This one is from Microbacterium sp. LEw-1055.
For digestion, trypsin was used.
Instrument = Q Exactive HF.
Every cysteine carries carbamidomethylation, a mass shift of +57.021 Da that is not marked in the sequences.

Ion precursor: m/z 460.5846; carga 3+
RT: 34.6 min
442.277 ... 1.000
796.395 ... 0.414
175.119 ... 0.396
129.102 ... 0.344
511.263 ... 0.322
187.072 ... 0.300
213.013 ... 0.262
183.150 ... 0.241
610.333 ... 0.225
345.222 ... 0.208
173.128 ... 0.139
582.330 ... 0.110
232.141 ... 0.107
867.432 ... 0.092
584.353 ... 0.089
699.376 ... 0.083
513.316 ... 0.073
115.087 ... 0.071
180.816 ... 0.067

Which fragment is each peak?
| m/z | ion |
|---|---|
| 175.119 | y1 |
| 187.072 | internal EG |
| 232.141 | y2 |
| 345.222 | y3 |
| 442.277 | y4 |
| 511.263 | b5 |
| 513.316 | y5 |
| 584.353 | y6 |
| 610.333 | b6 |
| 699.376 | y7 |
| 796.395 | b8 |
| 867.432 | b9 |

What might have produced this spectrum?
RPAEGVADAAPIGR, confident, 99%

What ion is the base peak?
The identity of the m/z 442.277 peak is y4: the last 4 residues (PIGR), charge 1+.

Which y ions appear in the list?
y1, y2, y3, y4, y5, y6 and y7.

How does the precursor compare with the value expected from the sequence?
The calculated m/z equals 460.5845; accordingly, the error equals +0.2 ppm.

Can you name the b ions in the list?
b5, b6, b8 and b9.